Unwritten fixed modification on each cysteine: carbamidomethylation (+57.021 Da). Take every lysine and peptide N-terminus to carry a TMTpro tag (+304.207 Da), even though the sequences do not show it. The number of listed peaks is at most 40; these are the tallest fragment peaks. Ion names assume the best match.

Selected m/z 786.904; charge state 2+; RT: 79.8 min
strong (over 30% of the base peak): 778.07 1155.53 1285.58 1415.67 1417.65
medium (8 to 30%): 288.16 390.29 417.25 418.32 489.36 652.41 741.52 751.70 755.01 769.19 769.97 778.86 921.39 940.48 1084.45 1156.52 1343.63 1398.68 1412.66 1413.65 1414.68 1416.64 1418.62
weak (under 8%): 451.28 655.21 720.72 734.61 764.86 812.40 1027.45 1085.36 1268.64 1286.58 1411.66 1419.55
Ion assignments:
288.16  y2
417.25  y3
921.39  y7
1084.45  y8
1155.53  y9
418.32  b1
489.36  b2
652.41  b3
812.40  b4
940.48  b5
1027.45  b6
1285.58  b8
1398.68  b9
1268.64  b8-NH3
390.29  a1
778.07  precursor-H2O^2+
1085.36  y8 isotope
1286.58  b8 isotope
Peptide matches:
1. LAYCQSEELR (0.99)
Modifications: only the fixed ones
Formula: C61[13C]7H110N16[15N]2O22S
Calculated monoisotopic mass: 1571.7938 Da
Share of listed intensity explained: 51%
Bond coverage: 9 of 9
Protein: DNA primase large subunit (PRIM2, P49643)
Residues: 108-117

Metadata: Sample source (organism): Homo sapiens. The study asks which host proteins associate with Zika virus subgenomic flaviviral RNA (sfRNA) during infection. HEK293 cells expressing a BoxB-tagged sfRNA or a control RNA motif together with the BASU biotin ligase were infected with Zika virus or mock-infected, and biotinylated proteins were captured on streptavidin and quantified by isobaric-labelled LC-MS/MS. Sample conditions: strain: HEK293; material: streptavidin pulldown of cell lysate; extract: biotinylated proteins (BASU proximity labelling, streptavidin enrichment); mixed conditions: ZIKV sfRNA-BoxB or control RNA motif, Zika virus or mock infection. Enzyme used for proteolysis: trypsin. Recorded with CID fragmentation (instrument: Q Exactive HF). Fragments were measured at unit resolution, so match them within 0.5 m/z.